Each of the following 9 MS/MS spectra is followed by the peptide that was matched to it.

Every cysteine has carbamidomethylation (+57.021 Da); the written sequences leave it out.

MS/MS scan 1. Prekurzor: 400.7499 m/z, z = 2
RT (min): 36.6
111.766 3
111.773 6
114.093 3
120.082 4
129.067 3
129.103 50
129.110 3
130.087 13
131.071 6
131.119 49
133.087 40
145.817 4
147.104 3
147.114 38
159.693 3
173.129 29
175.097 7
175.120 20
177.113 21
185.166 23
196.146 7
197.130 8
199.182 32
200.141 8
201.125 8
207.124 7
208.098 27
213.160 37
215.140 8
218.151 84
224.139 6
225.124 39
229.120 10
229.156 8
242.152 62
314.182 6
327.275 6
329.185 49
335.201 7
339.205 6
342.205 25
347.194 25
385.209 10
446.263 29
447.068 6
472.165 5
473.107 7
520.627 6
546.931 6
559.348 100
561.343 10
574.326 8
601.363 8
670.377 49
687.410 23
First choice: LQLVEAK
Confidence in the match: very high
Alternatives: nothing close
Annotation: 129.103 y1-H2O, 130.087 y1-NH3, 147.114 y1, 185.166 int(LV-CO), 200.141 y2-H2O, 201.125 y2-NH3, 213.160 int(LV), 218.151 y2, 224.139 b2-H2O, 225.124 b2-NH3, 229.120 int(VE), 242.152 b2, 329.185 y3-H2O, 335.201 y6-H2O(2+), 342.205 int(LVE), 347.194 y3, 446.263 y4, 559.348 y5, 670.377 y6-NH3, 687.410 y6

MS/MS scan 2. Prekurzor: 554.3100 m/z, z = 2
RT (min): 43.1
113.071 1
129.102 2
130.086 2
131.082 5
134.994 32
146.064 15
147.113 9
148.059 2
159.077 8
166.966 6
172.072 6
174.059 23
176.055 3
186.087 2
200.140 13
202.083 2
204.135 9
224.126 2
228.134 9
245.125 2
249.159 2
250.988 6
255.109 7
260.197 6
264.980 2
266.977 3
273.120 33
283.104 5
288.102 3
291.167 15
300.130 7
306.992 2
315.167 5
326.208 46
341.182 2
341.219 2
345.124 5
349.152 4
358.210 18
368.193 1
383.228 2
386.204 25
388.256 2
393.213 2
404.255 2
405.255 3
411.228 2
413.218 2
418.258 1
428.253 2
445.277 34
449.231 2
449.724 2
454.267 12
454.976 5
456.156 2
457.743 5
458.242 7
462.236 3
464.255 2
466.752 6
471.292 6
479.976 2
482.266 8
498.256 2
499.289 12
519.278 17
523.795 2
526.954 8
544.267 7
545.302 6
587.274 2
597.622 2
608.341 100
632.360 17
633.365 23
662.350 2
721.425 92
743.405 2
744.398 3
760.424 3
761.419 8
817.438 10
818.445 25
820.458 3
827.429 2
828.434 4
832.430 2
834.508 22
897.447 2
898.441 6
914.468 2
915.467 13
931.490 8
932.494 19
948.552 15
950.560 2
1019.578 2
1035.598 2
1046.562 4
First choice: ASNLLYGQLK as its M+1 isotope
Confidence in the match: high
Alternatives: nothing close
Annotation: 129.102 y1-H2O, 130.086 y1-NH3, 131.082 a2, 147.113 y1, 159.077 b2, 186.087 int(GQ), 200.140 int(NL-CO), 202.083 int(SN), 228.134 int(NL), 245.125 a3, 255.109 b3-H2O, 260.197 y2, 273.120 b3, 315.167 int(SNL), 341.219 int(NLL), 349.152 int(YGQ), 358.210 a4, 368.193 b4-H2O, 386.204 b4, 388.256 y3, 428.253 y4-NH3, 445.277 y4, 462.236 int(LYGQ), 471.292 a5, 482.266 b5-NH3, 499.289 b5, 545.302 precursor-NH3(2+), 608.341 y5, 662.350 b6, 721.425 y6, 834.508 y7, 948.552 y8

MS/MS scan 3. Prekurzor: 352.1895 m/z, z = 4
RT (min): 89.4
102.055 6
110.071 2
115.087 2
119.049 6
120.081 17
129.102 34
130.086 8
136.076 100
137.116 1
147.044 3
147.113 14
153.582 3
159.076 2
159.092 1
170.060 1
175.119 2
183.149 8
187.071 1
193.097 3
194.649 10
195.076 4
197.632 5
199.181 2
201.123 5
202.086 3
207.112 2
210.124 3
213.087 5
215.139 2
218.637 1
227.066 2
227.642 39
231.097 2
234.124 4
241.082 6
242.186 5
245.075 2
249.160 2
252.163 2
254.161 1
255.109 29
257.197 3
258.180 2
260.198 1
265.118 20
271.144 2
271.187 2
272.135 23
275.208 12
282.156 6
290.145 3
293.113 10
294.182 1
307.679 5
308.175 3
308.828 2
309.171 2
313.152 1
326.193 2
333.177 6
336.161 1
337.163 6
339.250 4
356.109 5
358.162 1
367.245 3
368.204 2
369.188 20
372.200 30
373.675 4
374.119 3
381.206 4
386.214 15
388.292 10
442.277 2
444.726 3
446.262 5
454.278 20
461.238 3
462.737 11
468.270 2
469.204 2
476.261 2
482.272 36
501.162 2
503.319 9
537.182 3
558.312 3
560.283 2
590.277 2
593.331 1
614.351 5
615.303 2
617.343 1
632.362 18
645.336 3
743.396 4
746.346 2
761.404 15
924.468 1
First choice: DRPIYEEDLKK
Confidence in the match: very high
Alternatives: nothing close
Annotation: 102.055 imm(E), 129.102 y1-H2O, 130.086 y1-NH3, 136.076 imm(Y), 147.113 y1, 194.649 y3(2+), 227.066 int(ED-H2O), 242.186 int(LK), 245.075 int(ED), 252.163 y4(2+), 254.161 int(RP), 255.109 b2-NH3, 257.197 y2-H2O, 258.180 y2-NH3, 265.118 int(YE-CO), 272.135 b2, 275.208 y2, 293.113 int(YE), 307.679 y5-H2O(2+), 308.175 y5-NH3(2+), 308.828 y7(3+), 356.109 int(EED-H2O), 358.162 int(EDL), 367.245 int(RPI), 369.188 b3, 372.200 y6-H2O(2+), 374.119 int(EED), 381.206 y6(2+), 388.292 y3, 454.278 a4, 462.737 y7(2+), 482.272 b4, 503.319 y4, 537.182 int(YEED), 614.351 y5-H2O, 617.343 a5, 632.362 y5, 645.336 b5, 743.396 y6-H2O, 761.404 y6, 924.468 y7

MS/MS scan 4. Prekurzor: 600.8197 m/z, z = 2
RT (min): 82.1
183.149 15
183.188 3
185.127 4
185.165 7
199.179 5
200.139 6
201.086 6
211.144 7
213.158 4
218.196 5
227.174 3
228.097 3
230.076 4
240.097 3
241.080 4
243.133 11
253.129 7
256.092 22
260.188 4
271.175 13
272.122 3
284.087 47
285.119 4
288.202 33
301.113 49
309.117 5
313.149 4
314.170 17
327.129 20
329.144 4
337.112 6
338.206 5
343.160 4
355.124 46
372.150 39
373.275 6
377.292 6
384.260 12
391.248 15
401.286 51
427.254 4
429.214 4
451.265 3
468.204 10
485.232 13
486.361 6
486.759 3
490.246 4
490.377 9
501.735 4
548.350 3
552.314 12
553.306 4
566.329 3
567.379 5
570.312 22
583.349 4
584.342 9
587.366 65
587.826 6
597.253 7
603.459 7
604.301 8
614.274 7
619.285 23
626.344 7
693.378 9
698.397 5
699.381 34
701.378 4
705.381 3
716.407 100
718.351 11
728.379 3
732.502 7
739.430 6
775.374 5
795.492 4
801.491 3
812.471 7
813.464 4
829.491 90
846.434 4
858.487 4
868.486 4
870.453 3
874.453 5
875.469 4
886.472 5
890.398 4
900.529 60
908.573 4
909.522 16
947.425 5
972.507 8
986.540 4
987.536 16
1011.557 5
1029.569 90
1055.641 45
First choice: (carb)-QEALEWLIR
Confidence in the match: very high
Alternatives: nothing close
Annotation: 185.127 int(AL), 199.179 int(LI-CO), 201.086 int(EA), 227.174 int(LI), 243.133 int(LE), 271.175 y2-NH3, 284.087 b2-NH3, 288.202 y2, 301.113 b2, 314.170 int(EAL), 355.124 b3-NH3, 372.150 b3, 384.260 y3-NH3, 401.286 y3, 429.214 int(LEW), 468.204 b4-NH3, 485.232 b4, 587.366 y4, 597.253 b5-NH3, 614.274 b5, 698.397 y5-H2O, 699.381 y5-NH3, 716.407 y5, 812.471 y6-NH3, 829.491 y6, 900.529 y7, 1011.557 y8-H2O, 1029.569 y8

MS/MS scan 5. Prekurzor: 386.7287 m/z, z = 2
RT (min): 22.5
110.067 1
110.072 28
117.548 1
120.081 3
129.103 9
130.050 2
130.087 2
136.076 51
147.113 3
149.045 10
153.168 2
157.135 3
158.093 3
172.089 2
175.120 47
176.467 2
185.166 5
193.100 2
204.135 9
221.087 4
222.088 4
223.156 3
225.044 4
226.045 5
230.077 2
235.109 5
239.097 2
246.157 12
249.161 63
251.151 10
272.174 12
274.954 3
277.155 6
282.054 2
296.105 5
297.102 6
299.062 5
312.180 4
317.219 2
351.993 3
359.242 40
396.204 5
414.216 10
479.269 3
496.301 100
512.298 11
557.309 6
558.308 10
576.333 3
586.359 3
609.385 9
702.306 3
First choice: YLHLAR
Confidence in the match: high
Alternatives: nothing close
Annotation: 110.072 imm(H), 136.076 imm(Y), 158.093 y1-NH3, 175.120 y1, 223.156 int(LH-CO), 246.157 y2, 249.161 a2, 251.151 int(LH), 277.155 b2, 359.242 y3, 396.204 b3-H2O, 414.216 b3, 496.301 y4, 609.385 y5

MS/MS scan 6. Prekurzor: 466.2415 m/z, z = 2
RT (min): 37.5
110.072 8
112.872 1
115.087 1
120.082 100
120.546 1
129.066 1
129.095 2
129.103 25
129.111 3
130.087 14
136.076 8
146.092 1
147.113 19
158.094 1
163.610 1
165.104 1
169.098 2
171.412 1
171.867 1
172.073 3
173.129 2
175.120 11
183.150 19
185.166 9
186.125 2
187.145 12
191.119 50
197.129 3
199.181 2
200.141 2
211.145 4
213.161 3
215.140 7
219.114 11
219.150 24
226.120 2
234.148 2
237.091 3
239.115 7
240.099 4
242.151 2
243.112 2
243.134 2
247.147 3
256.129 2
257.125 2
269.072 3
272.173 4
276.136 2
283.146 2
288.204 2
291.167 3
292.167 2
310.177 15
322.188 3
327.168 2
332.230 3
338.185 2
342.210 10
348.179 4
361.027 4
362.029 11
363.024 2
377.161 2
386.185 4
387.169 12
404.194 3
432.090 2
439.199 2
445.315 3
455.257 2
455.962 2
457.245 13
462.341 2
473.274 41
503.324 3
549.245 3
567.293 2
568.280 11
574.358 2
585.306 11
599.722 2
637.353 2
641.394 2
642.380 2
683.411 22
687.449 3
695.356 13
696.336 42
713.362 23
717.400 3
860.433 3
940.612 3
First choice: AFQQFYK
Confidence in the match: very high
Alternatives: nothing close
Annotation: 120.082 imm(F), 129.103 y1-H2O, 130.087 y1-NH3, 136.076 imm(Y), 147.113 y1, 191.119 a2, 219.114 b2, 257.125 int(QQ), 276.136 int(FQ), 292.167 y2-H2O, 310.177 y2, 404.194 int(FQQ), 439.199 int(QFY), 457.245 y3, 567.293 y4-H2O, 568.280 y4-NH3, 585.306 y4, 696.336 y5-NH3, 713.362 y5, 860.433 y6

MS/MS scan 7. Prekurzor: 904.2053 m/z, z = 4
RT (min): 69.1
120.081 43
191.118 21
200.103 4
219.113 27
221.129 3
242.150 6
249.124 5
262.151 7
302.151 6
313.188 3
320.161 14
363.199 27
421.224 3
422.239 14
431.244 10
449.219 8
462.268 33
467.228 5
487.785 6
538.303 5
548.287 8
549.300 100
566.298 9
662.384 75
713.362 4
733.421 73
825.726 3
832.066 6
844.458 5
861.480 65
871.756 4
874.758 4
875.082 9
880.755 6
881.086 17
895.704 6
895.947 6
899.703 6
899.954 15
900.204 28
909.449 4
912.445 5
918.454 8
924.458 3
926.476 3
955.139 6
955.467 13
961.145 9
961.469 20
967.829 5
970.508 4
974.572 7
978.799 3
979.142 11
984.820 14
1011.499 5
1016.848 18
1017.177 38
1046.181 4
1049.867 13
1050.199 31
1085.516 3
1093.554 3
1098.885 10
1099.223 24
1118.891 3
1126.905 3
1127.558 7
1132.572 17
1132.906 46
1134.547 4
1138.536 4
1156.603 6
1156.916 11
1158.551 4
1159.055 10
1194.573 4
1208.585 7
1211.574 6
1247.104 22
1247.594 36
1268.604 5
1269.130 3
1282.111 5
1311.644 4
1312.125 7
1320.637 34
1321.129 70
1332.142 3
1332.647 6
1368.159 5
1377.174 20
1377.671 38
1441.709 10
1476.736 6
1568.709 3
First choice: FATFVFNVFDENKDGRIEFSEFIQALSVTSR
Confidence in the match: very high
Alternatives: nothing close
Annotation: 120.081 imm(F), 191.118 a2, 200.103 int(QA), 219.113 b2, 221.129 int(TF-CO), 242.150 int(IQ), 249.124 int(TF), 262.151 y2, 302.151 b3-H2O, 313.188 int(IQA), 320.161 b3, 363.199 y3, 422.239 y8-H2O(2+), 431.244 y8(2+), 449.219 b4-H2O, 462.268 y4, 467.228 b4, 487.785 y9(2+), 538.303 a5, 548.287 b5-H2O, 549.300 y5, 566.298 b5, 662.384 y6, 713.362 b6, 733.421 y7, 844.458 y8-NH3, 861.480 y8, 880.755 b22(3+), 881.086 b22(3+) isotope, 899.703 precursor-H2O(4+), 899.954 precursor-NH3(4+), 900.204 precursor-NH3(4+) isotope, 909.449 b8-NH3, 918.454 b23(3+), 926.476 b8, 961.145 b24(3+), 967.829 y25(3+), 970.508 y17(2+), 974.572 y9, 984.820 b25(3+), 1016.848 y26(3+), 1017.177 y26(3+) isotope, 1049.867 y27(3+), 1050.199 y27(3+) isotope, 1098.885 y28(3+), 1099.223 y28(3+) isotope, 1132.572 y29(3+), 1132.906 y29(3+) isotope, 1247.104 b21(2+), 1312.125 b22-NH3(2+), 1320.637 b22(2+), 1321.129 b22(2+) isotope, 1368.159 b23-H2O(2+), 1377.174 b23(2+), 1377.671 b23(2+) isotope, 1476.736 b25(2+)

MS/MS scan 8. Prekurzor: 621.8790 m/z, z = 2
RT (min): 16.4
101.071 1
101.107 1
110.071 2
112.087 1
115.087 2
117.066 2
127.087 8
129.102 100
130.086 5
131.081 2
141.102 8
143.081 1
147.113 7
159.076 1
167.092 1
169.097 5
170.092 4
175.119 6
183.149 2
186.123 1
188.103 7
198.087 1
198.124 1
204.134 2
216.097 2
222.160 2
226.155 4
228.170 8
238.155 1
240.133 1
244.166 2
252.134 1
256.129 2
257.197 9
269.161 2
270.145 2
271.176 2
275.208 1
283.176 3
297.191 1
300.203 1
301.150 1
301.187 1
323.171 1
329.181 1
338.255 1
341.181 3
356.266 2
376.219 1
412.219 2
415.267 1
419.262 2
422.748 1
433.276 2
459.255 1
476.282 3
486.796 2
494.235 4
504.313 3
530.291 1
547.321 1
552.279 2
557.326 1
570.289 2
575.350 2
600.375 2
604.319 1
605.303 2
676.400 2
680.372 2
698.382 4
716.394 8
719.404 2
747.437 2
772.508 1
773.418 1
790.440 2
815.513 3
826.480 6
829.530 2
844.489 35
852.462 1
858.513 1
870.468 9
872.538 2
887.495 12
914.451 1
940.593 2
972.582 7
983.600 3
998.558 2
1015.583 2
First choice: (carb)-VKKPATAAGTKK
Confidence in the match: very high
Alternatives: nothing close
Annotation: 101.107 imm(K), 115.087 a1, 129.102 y1-H2O, 130.086 y1-NH3, 143.081 b1, 147.113 y1, 252.134 int(PAT-H2O), 257.197 y2-H2O, 270.145 int(PAT), 271.176 b2, 275.208 y2, 297.191 int(KPA), 301.150 int(TAAG), 341.181 int(PATA), 412.219 int(PATAA), 415.267 y4-H2O, 422.748 y9(2+), 433.276 y4, 486.796 y10(2+), 504.313 y5, 575.350 y6, 676.400 y7, 747.437 y8, 826.480 y9-H2O, 844.489 y9, 972.582 y10

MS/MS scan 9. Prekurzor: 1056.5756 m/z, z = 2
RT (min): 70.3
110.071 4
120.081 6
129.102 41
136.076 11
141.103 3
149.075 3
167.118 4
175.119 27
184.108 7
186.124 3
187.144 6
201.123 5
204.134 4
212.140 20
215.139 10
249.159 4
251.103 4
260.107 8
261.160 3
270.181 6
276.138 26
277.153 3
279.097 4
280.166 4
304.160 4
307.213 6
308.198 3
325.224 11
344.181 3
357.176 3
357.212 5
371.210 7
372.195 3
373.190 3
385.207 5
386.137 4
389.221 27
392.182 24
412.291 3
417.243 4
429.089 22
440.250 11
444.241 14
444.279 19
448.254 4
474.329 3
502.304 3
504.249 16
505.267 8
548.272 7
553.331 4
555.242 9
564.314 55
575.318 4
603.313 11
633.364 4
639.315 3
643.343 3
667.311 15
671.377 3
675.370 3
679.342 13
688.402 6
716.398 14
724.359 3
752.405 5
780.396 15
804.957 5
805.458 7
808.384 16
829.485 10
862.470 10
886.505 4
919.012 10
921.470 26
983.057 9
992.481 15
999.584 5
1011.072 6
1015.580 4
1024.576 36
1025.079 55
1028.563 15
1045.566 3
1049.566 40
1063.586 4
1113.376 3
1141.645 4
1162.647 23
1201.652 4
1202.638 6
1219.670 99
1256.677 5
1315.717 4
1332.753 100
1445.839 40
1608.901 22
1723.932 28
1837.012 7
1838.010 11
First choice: M(ox)KLDYILGLKIEDFLER
Confidence in the match: very high
Alternatives: nothing close
Annotation: 120.081 imm(F), 136.076 imm(Y), 175.119 y1, 212.140 b2-CH4SO, 249.159 int(YI-CO), 251.103 int(DY-CO), 261.160 int(FL), 276.138 b2, 277.153 int(YI), 279.097 int(DY), 304.160 y2, 325.224 b3-CH4SO, 357.212 int(KLD), 371.210 b3-H2O, 372.195 b3-NH3, 389.221 b3, 392.182 int(LDY), 412.291 int(LGLK), 417.243 y3, 440.250 b4-CH4SO, 504.249 b4, 505.267 int(LDYI), 564.314 y4, 603.313 b5-CH4SO, 639.315 a5, 667.311 b5, 679.342 y5, 716.398 b6-CH4SO, 752.405 a6, 780.396 b6, 804.957 y13(2+), 805.458 y13(2+) isotope, 808.384 y6, 829.485 b7-CH4SO, 862.470 y14(2+), 886.505 b8-CH4SO, 919.012 y15(2+), 921.470 y7, 983.057 y16(2+), 999.584 b9-CH4SO, 1024.576 precursor-CH4SO(2+), 1025.079 precursor-CH4SO(2+) isotope, 1049.566 y8, 1063.586 b9, 1162.647 y9, 1201.652 y10-H2O, 1202.638 y10-NH3, 1219.670 y10, 1315.717 y11-NH3, 1332.753 y11, 1445.839 y12, 1608.901 y13, 1723.932 y14, 1837.012 y15, 1838.010 y15 isotope

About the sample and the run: In terms of species, the sample is from Homo sapiens. Protein digestion was performed with trypsin. Method used for fragmentation: HCD.